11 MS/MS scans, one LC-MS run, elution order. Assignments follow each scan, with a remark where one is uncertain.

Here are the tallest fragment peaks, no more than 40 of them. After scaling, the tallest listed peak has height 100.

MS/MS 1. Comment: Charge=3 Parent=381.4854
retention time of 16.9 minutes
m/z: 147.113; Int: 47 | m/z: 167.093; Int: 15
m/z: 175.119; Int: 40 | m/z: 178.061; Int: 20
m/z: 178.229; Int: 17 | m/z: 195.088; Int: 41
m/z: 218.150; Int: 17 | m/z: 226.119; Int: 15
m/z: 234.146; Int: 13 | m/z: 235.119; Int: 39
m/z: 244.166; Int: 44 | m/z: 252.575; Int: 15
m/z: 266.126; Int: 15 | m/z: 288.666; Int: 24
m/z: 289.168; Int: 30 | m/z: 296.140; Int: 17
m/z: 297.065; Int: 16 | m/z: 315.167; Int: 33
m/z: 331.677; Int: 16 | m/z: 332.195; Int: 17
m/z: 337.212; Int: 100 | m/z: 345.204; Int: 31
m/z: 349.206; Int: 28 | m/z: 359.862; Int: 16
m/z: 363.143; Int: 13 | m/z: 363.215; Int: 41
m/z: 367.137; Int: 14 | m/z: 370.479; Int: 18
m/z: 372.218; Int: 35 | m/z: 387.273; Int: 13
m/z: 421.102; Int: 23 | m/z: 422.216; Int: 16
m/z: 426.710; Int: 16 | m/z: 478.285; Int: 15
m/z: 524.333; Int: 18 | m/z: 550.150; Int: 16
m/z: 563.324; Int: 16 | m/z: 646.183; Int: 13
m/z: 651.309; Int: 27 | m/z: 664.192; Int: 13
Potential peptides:
#1 GHSDENFNAK plus an aluminium ion in place of three protons (+23.958 Da), site not determined	probable
Protein match: Probable helicase senataxin (Setx, A2AKX3)
Protein's organism: Mus musculus
Observed mass: 1141.434 Da
Peak identities:
y1	147.113
y2	218.150
y3	332.195
b2	195.088
b4	421.102
b5	550.150
b6	664.192
y3-17	315.167
b6-18	646.183
a2	167.093

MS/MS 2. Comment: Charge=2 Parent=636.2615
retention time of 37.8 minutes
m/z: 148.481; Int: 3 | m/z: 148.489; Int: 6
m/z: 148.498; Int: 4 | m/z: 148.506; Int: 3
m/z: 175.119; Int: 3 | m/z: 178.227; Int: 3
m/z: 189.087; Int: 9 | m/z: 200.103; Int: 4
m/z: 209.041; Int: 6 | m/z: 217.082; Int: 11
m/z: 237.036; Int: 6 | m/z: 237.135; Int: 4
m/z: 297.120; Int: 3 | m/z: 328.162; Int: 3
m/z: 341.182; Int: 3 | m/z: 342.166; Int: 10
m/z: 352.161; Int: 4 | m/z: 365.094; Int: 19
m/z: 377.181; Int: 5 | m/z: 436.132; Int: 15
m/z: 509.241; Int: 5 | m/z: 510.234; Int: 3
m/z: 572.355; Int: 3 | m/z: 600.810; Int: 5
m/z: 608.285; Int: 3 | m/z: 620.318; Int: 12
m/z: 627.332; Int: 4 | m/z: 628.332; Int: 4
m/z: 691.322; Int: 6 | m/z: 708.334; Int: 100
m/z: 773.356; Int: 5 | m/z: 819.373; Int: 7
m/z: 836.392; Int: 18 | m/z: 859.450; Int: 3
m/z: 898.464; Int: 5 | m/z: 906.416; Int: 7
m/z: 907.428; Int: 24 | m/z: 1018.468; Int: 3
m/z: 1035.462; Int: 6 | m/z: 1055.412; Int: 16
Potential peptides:
#1 SC(mmts)QAQPTTM(diox)AR	probable
Molecular formula: C47H82N16O19S3
Protein match: Kappa-casein (CSN3, P02668)
Protein's organism: Bos taurus
Observed mass: 1270.508 Da
Order taken from the database: S1-C2, P6-T7, T8-A10
Peak identities:
y1	175.119
y4	510.234
y6	708.334
y7	836.392
y8	907.428
b2	237.036
b3	365.094
b4	436.132
y7-17	819.373
y9-17	1018.468
y9-18(2+)	509.241
a2	209.041
internal QA	200.103
internal QAQ	328.162

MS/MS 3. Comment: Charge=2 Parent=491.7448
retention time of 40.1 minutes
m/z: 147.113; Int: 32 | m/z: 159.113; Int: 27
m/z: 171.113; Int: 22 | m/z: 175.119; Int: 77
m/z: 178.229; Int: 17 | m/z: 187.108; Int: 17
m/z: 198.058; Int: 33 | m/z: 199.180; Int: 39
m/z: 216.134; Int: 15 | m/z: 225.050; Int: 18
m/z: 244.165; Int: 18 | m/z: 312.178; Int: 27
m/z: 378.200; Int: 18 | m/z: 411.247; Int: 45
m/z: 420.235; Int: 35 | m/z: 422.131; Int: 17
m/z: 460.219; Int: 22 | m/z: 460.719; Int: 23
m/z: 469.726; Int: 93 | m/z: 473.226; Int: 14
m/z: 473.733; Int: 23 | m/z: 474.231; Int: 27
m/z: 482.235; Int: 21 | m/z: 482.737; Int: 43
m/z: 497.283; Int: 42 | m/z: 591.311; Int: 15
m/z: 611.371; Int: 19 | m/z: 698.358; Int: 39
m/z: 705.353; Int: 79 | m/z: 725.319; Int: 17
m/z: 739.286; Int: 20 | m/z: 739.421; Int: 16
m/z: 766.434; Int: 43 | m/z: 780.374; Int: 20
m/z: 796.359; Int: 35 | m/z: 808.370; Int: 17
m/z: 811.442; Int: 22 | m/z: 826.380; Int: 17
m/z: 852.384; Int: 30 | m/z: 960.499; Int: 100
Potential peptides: unassigned
Observed mass: 981.475 Da

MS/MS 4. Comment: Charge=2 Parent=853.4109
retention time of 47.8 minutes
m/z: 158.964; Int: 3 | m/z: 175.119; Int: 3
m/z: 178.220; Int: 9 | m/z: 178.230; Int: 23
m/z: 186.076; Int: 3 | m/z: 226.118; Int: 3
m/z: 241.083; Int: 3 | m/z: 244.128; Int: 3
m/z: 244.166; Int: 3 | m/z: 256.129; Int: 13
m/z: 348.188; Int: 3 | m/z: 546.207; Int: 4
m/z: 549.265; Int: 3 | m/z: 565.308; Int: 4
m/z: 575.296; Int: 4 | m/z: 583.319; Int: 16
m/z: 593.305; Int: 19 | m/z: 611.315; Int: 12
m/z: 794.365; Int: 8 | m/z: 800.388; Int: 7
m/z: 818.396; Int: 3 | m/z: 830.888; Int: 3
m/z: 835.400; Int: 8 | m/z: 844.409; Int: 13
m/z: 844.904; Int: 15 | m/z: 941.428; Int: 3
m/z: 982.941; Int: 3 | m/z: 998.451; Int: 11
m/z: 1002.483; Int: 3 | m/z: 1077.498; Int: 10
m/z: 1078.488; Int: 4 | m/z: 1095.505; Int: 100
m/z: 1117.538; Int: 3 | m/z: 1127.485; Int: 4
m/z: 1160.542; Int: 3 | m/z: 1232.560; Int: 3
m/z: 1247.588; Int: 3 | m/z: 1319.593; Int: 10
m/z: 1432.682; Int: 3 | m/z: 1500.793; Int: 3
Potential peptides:
#1 ATTLSHPGFGTSGGSSNK	confident
Molecular formula: C71H112N22O27
Protein match: Bromodomain-containing protein 2 (Brd2, Q7JJ13)
Protein's organism: Mus musculus
Observed mass: 1704.807 Da
Order taken from the database: A1-T3, G10-S12, G13-S15, S16-K18
Peak identities:
y3	348.188
y6	549.265
y9	794.365
y10	941.428
y11	998.451
y12	1095.505
y13	1232.560
y14	1319.593
y15	1432.682
b6	611.315
y2-17	244.128
y12-18	1077.498
y12-17	1078.488
b3-18	256.129
b6-18	593.305
a6	583.319
parent-18(2+)	844.409
parent-17(2+)	844.904

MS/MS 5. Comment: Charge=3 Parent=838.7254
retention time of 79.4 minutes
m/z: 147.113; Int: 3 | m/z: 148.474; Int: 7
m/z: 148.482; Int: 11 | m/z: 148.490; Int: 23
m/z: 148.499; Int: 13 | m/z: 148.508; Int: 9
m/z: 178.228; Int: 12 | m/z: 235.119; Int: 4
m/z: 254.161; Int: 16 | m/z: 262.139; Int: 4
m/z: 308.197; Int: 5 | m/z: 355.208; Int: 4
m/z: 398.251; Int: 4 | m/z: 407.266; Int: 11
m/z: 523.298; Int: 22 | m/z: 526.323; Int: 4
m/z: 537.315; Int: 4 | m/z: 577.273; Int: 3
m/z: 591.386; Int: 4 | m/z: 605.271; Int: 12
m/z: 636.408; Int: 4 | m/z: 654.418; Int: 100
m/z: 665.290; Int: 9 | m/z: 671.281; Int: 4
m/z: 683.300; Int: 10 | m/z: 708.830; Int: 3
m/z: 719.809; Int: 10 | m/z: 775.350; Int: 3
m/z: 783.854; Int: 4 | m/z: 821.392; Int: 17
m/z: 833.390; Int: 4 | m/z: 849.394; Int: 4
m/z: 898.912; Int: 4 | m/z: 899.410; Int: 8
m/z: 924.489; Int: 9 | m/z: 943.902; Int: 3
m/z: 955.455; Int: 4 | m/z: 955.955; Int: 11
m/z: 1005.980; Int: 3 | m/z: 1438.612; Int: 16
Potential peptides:
#1 RPTC(mmts)VIMVKPHEEYQETYDK at M+2	confident
Molecular formula: C109H170N28O34S3
Protein match: H/ACA ribonucleoprotein complex subunit 2 (Nhp2, Q9CRB2)
Protein's organism: Mus musculus
Observed mass: 2513.154 Da (M+2 peak)
Order taken from the database: R1-P2, C4-V5, H11-Y18
Peak identities:
y1	147.113
y2	262.139
y10(2+)	671.281
y11	1438.612
y11(2+)	719.809
y12(2+)	783.854
y13(2+)	833.390
y14(2+)	898.912
y15(2+)	955.455
b2	254.161
b3	355.208
y12-17(2+)	775.350
y14(2+)+i	899.410
y15(2+)+i	955.955

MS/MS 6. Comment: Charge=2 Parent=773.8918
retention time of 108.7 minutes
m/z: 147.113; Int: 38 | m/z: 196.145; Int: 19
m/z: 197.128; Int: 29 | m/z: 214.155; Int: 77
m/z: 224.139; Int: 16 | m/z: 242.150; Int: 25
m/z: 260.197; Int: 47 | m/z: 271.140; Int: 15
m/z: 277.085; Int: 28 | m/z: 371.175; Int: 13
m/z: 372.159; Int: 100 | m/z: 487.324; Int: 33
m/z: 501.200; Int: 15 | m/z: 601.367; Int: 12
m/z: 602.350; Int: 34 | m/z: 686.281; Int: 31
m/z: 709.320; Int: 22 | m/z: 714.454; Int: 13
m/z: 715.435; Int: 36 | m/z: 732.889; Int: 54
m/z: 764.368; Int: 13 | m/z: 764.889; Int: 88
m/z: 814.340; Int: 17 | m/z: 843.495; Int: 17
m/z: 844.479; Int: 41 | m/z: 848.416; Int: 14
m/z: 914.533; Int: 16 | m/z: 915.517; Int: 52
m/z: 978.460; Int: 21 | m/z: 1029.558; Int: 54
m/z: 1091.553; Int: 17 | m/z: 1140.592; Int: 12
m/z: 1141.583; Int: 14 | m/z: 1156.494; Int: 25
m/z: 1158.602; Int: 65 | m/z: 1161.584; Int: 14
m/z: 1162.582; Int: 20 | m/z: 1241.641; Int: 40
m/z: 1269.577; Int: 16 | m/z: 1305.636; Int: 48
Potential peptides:
#1 QIM(ox)ENAEIN(deam)NIIK	probable
Molecular formula: C65H111N17O24S
Observed mass: 1545.769 Da
Order taken from the database: Q1-I2, N10-I11
Peak identities:
y1	147.113
y2	260.197
y4	487.324
y5	602.350
y6	715.435
y7	844.479
y8	915.517
y9	1029.558
y10	1158.602
y11	1305.636
b2	242.150
y10-18	1140.592
y10-17	1141.583
y11-64	1241.641
b2-18	224.139
b3-18	371.175
b3-17	372.159
b4-17	501.200
b6-17	686.281
b7-18	814.340
b10-18	1156.494
b11-18	1269.577
a2	214.155
parent-18(2+)	764.889
internal M(ox)E	277.085

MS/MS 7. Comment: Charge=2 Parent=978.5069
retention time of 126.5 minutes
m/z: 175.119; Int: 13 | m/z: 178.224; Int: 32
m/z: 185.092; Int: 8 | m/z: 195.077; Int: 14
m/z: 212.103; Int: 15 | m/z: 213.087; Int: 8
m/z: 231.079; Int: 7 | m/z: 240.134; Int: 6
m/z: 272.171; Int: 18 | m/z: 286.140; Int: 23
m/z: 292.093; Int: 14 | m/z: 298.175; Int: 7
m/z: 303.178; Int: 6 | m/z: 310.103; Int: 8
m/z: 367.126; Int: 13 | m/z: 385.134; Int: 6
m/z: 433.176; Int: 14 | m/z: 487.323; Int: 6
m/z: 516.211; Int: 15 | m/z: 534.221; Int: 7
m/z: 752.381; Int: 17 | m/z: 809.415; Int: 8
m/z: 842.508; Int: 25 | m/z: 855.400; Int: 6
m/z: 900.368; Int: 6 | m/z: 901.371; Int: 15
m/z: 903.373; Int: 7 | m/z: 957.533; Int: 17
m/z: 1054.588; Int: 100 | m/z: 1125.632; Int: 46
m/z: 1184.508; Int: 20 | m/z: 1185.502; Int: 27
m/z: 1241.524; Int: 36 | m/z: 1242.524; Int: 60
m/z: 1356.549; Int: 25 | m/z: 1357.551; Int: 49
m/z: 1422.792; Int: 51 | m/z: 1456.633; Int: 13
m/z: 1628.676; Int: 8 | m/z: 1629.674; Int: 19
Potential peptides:
#1 DGLM(ox)TPTVAPN(deam)GAQVLQVK	probable
Molecular formula: C84H142N22O29S
Protein match: Retrotransposon-derived protein PEG10 (Peg10, Q7TN75)
Protein's organism: Mus musculus
Observed mass: 1954.999 Da
Order taken from the database: D1-L3, P6-V8, G12-V15, L16-K19
Peak identities:
y4	487.323
y8	842.508
y9	957.533
y10	1054.588
y11	1125.632
y14	1422.792
b3	286.140
b4	433.176
b5	534.221
b5-18	516.211
internal PTV	298.175

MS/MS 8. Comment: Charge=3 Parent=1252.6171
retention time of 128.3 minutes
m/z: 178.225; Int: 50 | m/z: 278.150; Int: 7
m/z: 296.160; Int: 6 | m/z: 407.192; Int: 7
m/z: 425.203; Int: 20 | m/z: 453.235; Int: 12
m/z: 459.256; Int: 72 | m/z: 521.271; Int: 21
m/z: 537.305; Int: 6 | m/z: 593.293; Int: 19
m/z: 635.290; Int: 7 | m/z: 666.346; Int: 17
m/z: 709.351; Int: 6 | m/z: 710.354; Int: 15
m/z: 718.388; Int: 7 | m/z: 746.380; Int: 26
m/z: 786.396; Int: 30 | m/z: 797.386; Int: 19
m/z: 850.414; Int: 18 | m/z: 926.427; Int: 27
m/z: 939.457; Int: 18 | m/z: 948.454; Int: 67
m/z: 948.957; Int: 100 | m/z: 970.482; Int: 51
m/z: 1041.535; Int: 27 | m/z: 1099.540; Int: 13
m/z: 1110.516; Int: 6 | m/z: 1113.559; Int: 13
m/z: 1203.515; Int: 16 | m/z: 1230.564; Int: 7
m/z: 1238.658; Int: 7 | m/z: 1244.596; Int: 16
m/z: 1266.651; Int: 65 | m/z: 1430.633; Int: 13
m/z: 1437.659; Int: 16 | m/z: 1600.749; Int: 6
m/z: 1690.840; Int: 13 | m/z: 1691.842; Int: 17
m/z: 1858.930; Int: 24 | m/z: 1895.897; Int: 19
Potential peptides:
#1 GPAPPTGPAPPTGPAPPTEPAPPTGLAEMEPSPTEPSQK at M+2	probable
Molecular formula: C166H257N41O56S
Protein match: RE1-silencing transcription factor (Rest, Q8VIG1)
Protein's organism: Mus musculus
Observed mass: 3754.829 Da (M+2 peak)
Order taken from the database: G1-T6, G7-A9, P10-T12, G13-A15, P16-E19, P20-A21, P22-T24, G25-L26, A27-E28, M29-E30, P31-S32, P33-E35, P36-K39
Peak identities:
y4	459.256
y7	786.396
y9	970.482
y11	1230.564
y13	1430.633
y15	1600.749
y18	1895.897
y18(2+)	948.454
y24(2+)	1244.596
b6	521.271
b9	746.380
b12	1041.535
b15	1266.651
b19	1690.840
b21	1858.930
y18-18(2+)	939.457
a9	718.388
a15	1238.658
internal PPT-18	278.150
internal PPT	296.160
internal PPTE	425.203
internal PPTGLA	537.305
internal PAPPTE	593.293
y18(2+)+i	948.957
b19+i	1691.842

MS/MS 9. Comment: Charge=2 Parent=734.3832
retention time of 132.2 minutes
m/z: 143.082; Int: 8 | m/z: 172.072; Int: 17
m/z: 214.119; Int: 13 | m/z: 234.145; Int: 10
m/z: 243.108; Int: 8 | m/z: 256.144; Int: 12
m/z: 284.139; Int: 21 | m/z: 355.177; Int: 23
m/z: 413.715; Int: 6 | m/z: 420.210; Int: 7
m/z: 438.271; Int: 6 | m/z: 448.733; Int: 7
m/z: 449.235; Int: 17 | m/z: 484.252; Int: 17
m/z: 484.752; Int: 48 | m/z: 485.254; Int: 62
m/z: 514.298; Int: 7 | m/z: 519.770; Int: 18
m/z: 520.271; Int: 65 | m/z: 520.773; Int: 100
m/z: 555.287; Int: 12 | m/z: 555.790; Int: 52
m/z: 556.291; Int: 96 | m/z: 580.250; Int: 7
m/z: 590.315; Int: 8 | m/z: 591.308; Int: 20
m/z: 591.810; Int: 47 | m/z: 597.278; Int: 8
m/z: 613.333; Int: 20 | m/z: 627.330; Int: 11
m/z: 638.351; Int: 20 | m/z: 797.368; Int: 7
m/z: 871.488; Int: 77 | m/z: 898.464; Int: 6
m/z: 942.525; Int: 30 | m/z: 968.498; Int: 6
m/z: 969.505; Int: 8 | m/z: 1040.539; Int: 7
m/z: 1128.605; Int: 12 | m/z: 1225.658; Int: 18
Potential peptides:
#1 GNAPWAPALGLAN(deam)SK	probable
Molecular formula: C66H102N18O20
Protein match: Inactive tyrosine-protein kinase PRAG1 (Prag1, Q571I4)
Protein's organism: Mus musculus
Observed mass: 1466.752 Da
Order taken from the database: G1-N2, P7-L9, G10-L11, A12-N13, S14-K15
Peak identities:
y2	234.145
y4	420.210
y6	590.315
y9	871.488
y10	942.525
y11	1128.605
y12	1225.658
y12(2+)	613.333
b2	172.072
b3	243.108
b6	597.278
y11-17(2+)	556.291
b6-17	580.250
internal APW	355.177

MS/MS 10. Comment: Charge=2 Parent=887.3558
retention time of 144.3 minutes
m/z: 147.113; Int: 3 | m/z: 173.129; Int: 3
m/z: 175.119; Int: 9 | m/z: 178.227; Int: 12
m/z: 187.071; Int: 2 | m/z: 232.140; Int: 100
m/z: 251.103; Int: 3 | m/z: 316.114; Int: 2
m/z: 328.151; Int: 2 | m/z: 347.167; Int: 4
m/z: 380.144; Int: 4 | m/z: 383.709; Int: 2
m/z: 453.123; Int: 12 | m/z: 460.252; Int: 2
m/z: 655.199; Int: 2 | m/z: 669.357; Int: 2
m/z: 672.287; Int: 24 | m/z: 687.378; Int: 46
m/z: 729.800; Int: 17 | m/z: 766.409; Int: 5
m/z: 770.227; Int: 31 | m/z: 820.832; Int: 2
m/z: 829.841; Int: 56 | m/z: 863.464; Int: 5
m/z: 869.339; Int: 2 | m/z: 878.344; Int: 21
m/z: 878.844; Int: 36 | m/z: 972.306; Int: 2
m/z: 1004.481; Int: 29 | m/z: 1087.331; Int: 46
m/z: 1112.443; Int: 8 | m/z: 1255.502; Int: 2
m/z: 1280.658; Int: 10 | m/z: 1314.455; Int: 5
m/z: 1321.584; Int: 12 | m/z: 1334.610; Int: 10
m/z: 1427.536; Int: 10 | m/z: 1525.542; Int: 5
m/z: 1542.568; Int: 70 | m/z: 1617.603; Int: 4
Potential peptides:
#1 DAEDAMDAMDGAVLDGR plus a sodium ion in place of a proton (+21.982 Da), site not determined	probable
Protein match: Serine/arginine-rich splicing factor 2 (Srsf2, Q62093)
Protein's organism: Mus musculus
Observed mass: 1772.697 Da
Peak identities:
y1	175.119
y2	232.140
y3	347.167
y4	460.252
y7	687.378
y10	1004.481
y13	1321.584
y14(2+)	729.800
y16(2+)	829.841
b2	187.071
b3	316.114
b4	453.123
b6	655.199
b7	770.227
b9	972.306
b10	1087.331
b13	1314.455
b14	1427.536
b15	1542.568
y16-18(2+)	820.832
parent-18(2+)	878.344
parent-17(2+)	878.844

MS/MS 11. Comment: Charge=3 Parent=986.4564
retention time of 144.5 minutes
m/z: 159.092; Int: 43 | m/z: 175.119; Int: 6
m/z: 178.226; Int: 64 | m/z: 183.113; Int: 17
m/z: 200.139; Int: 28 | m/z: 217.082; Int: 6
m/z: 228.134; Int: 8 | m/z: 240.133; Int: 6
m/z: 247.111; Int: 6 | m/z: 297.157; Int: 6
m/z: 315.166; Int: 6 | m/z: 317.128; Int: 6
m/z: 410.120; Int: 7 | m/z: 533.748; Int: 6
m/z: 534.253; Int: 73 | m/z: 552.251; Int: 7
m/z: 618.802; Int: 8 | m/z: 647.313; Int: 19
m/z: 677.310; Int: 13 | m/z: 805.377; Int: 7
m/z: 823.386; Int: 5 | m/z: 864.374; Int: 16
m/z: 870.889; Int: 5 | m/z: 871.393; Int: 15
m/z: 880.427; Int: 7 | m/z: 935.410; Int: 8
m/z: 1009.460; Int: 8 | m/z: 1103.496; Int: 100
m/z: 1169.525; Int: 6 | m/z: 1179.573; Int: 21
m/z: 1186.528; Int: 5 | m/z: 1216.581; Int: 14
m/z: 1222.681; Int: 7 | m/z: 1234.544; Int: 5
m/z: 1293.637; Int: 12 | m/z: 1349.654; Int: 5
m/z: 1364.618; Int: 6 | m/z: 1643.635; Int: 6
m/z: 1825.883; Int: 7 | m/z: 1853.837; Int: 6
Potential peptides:
#1 RPGGSPAGAEEGLGGMGQMLPAASGADPLC(mmts)R at M+1	probable
Molecular formula: C120H198N38O41S4
Protein match: Retinoic acid-induced protein 1 (Rai1, Q61818)
Protein's organism: Mus musculus
Observed mass: 2956.347 Da (M+1 peak)
Order taken from the database: R1-E10, M16-Q18, P21-A22, S24-D27, P28-C30
Peak identities:
y1	175.119
y4	534.253
y8	864.374
y9	935.410
y11	1103.496
y11(2+)	552.251
y12	1216.581
b10	880.427
b11	1009.460
b12(2+)	533.748
b13	1179.573
b14(2+)	618.802
b15(2+)	647.313
b18(2+)	805.377
b19(2+)	870.889
internal GLG	228.134
internal PAA	240.133
internal PAGA	297.157
internal MGQ	317.128
b19(2+)+i	871.393

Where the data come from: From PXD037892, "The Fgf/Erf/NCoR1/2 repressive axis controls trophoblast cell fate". Derived from Mus musculus. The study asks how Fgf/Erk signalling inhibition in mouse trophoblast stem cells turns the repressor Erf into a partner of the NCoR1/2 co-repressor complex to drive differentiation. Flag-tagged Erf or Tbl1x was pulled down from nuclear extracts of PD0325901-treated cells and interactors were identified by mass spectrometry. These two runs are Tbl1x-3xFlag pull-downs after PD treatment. Anti-FLAG M2 co-immunoprecipitation from nuclear extracts of Tbl1x-3xFlag trophoblast stem cells; on-bead trypsin/LysC digestion; nano RSLC coupled to Orbitrap Fusion Lumos or Q Exactive HF. Cleaved with trypsin. Fragmentation technique: HCD.